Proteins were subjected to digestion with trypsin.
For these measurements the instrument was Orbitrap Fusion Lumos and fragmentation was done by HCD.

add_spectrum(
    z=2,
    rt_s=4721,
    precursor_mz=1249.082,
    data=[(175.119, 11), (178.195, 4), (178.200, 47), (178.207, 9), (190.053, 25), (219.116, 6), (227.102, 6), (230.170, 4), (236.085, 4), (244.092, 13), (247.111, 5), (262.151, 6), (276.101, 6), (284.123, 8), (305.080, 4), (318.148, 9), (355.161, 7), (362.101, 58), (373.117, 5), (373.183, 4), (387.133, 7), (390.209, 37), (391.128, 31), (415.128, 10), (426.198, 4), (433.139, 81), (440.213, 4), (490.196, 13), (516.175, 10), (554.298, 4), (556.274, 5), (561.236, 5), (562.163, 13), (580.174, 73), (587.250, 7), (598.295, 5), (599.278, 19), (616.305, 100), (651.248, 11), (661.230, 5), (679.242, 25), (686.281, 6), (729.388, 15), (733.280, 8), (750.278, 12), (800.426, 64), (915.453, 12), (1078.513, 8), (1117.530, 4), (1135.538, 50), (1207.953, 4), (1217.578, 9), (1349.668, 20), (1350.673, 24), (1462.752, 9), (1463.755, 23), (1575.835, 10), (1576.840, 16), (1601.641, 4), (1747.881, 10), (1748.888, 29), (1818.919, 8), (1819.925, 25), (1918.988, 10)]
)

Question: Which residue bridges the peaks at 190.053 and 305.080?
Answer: The distance between the peaks is 115.027, which fits the residue mass of aspartate (D), 115.027.

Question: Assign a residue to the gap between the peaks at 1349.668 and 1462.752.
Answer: A difference of 113.084 is observed; it matches leucine or isoleucine (L/I), residue mass 113.084.

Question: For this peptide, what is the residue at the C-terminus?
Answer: R, arginine.

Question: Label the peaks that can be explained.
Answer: 175.119 is y1; 262.151 is y2; 390.209 is y4; 616.305 is y6; 729.388 is y7; 800.426 is y8; 915.453 is y9; 1078.513 is y10; 1135.538 is y11; 1349.668 is y13; 1462.752 is y14; 1575.835 is y15; 1747.881 is y17; 1818.919 is y18; 190.053 is b1; 305.080 is b2; 362.101 is b3; 433.139 is b4; 580.174 is b5; 679.242 is b6; 750.278 is b7; 373.183 is y4-NH3; 598.295 is y6-H2O; 599.278 is y6-NH3; 1117.530 is y11-H2O; 415.128 is b4-H2O; 516.175 is b5-CH4SO; 562.163 is b5-H2O; 661.230 is b6-H2O; 686.281 is b7-CH4SO; 651.248 is a6; 219.116 is int. M[Oxidation]V-CO; 227.102 is int. PE; 244.092 is int. DGA; 247.111 is int. M[Oxidation]V; 276.101 is int. GAM[Oxidation]; 284.123 is int. PEG; 318.148 is int. AM[Oxidation]V; 355.161 is int. PEGA; 391.128 is int. DGAM[Oxidation]; 1350.673 is y13 iso1; 1576.840 is y15 iso1

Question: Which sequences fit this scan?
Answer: [Acetyl]-M[Oxidation]DGAM[Oxidation]VAGDLLTLGYDALPEGASR, 0.99

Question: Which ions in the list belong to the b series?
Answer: b1, b2, b3, b4, b5, b6 and b7.

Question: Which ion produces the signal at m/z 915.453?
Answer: mz=915.453; ion=y9; description=the last 9 residues (DALPEGASR), charge 1+

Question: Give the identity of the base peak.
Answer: m/z 616.305 represents y6, namely the last 6 residues (PEGASR), charge 1+.